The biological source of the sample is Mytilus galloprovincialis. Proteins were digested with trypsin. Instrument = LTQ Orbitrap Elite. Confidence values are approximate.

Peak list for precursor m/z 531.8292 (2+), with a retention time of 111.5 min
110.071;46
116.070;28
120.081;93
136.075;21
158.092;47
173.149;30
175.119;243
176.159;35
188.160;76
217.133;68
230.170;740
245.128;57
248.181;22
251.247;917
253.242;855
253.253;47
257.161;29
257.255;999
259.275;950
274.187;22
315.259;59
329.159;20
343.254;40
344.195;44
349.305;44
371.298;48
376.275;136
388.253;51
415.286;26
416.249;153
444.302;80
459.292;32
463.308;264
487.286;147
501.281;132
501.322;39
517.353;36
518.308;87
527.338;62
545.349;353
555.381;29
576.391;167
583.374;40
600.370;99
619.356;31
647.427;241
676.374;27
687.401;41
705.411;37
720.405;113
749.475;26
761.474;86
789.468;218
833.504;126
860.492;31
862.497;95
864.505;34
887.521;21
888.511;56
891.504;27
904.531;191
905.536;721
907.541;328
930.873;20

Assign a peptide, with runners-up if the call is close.
1. [+229.1629]-LTTPFVR, probability 0.95

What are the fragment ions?
120.08 [Imm-F] | 158.09 [y(1)-NH3] | 175.12 [y(1)] | 230.17 [intact tag] | 257.16 [y(2)-NH3] | 274.19 [y(2)] | 315.26 [a(1)] | 343.25 [b(1)] | 444.30 [b(2)] | 501.28 [y(4)-NH3] | 517.35 [a(3)] | 518.31 [y(4)] | 527.34 [b(3)-H2O] | 545.35 [b(3)] | 619.36 [y(5)] | 720.41 [y(6)] | 761.47 [a(5)] | 789.47 [b(5)]

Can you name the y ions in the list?
y1, y2, y4, y5 and y6.